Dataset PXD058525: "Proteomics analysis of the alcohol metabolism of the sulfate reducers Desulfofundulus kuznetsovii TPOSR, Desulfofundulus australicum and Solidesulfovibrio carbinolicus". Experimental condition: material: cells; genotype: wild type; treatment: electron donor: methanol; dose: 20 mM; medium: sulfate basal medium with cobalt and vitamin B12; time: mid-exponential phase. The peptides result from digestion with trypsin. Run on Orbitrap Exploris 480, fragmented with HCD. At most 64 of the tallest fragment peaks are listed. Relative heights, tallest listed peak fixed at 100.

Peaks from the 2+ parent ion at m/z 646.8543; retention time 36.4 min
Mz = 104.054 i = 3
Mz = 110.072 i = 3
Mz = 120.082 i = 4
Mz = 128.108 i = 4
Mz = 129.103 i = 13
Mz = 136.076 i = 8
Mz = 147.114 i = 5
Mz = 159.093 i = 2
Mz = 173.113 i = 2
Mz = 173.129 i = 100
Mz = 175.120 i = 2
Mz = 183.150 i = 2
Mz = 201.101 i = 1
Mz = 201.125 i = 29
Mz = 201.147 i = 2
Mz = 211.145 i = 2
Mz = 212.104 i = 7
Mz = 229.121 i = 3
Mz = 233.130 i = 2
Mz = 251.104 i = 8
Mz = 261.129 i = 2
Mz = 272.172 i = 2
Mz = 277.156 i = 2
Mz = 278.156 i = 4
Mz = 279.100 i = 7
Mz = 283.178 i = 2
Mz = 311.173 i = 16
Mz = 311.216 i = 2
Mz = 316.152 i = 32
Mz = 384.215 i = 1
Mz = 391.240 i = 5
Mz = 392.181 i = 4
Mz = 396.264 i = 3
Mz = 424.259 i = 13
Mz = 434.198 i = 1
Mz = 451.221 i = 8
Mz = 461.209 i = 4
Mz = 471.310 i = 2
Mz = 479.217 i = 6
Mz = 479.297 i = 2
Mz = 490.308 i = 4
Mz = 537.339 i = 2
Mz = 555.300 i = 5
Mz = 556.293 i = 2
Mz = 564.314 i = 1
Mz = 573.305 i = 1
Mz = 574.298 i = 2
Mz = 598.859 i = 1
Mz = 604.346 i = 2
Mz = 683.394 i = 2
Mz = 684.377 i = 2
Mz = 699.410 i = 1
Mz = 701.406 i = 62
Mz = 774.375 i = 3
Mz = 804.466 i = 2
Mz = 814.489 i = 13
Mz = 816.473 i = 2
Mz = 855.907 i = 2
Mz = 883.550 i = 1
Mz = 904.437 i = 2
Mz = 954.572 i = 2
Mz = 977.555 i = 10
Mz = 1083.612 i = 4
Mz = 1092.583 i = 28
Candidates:
* SIDYLPNVLMK | 0.99
Error: +7.3 ppm; Share of listed intensity explained: 86%; Cleavages seen: 8 of 10; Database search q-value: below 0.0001; Order not shown by the fragments: S1-I2, P6-N7
Peak identities: 104.054 = imm. M; 129.103 = y(1)-H2O; 136.076 = imm. Y; 147.114 = y(1); 173.129 = a(2); 183.150 = internal-LP-CO; 201.125 = b(2); 211.145 = internal-LP; 212.104 = internal-PN; 229.121 = internal-ID; 251.104 = internal-DY-CO; 261.129 = y(2)-NH3; 277.156 = internal-YL; 278.156 = y(2); 279.100 = internal-DY; 311.173 = internal-PNV; 316.152 = b(3); 391.240 = y(3); 392.181 = internal-IDY; 424.259 = internal-LPNV; 451.221 = a(4); 461.209 = b(4)-H2O; 479.217 = b(4); 490.308 = y(4); 555.300 = internal-PNVLM; 684.377 = y(6)-NH3; 701.406 = y(6); 814.489 = y(7); 977.555 = y(8); 1092.583 = y(9)